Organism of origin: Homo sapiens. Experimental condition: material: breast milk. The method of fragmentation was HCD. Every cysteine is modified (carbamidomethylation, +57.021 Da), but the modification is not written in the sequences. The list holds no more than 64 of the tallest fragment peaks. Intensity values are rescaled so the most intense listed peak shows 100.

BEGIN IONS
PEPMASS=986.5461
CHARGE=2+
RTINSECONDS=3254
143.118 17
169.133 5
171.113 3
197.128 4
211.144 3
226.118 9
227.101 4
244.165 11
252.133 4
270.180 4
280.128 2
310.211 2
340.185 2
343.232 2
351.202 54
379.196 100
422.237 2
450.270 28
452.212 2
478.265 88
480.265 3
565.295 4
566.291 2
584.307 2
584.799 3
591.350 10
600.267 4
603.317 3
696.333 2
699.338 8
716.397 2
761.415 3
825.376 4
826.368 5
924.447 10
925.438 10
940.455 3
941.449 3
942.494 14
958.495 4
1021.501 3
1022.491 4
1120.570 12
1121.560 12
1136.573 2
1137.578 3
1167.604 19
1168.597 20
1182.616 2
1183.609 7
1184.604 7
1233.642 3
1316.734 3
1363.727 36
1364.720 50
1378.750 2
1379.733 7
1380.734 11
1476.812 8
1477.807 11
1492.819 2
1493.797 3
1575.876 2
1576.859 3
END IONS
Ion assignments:
244.165 → y2 +PK
343.232 → y3 +V
603.317 → y5 +ME
716.397 → y6 +I
942.494 → y8 +PE
1167.604 → y10 +PQ
584.307 → y10++
1363.727 → y12 +PV
1476.812 → y13 +L
1575.876 → y14 +V
227.101 → b2 +Q[Deamidated]P
280.128 → b3-H2O
379.196 → b4-H2O
478.265 → b5-H2O
591.350 → b6-H2O
143.118 → internal-AV-CO
169.133 → internal-PV-CO
171.113 → internal-AV
197.128 → internal-PV
211.144 → internal-LP
226.118 → internal-PQ
270.180 → internal-AVV
310.211 → internal-VLP
340.185 → internal-PEI
422.237 → internal-PVPQ
452.212 → internal-PQPE
565.295 → internal-PQPEI
600.267 → internal-PEIME
696.333 → internal-PQPEIM
699.338 → internal-PEIMEV
1364.720 → y12 isotope
1477.807 → y13 isotope
ID: Q[Deamidated]PAVVLPVPQPEIMEVPK (confidence 0.98)
Elemental formula: C91H150N20O26S
Calculated mass: 1971.0751 Da
Precursor mass error: +1.3 ppm
Share of listed intensity explained: 64%
Protein's organism: Homo sapiens
Observed mass: 1971.078 Da
Order taken from the database: Q1-P2, A3-V4, P7-V8, P9-Q10, P11-E12, M14-E15, P17-K18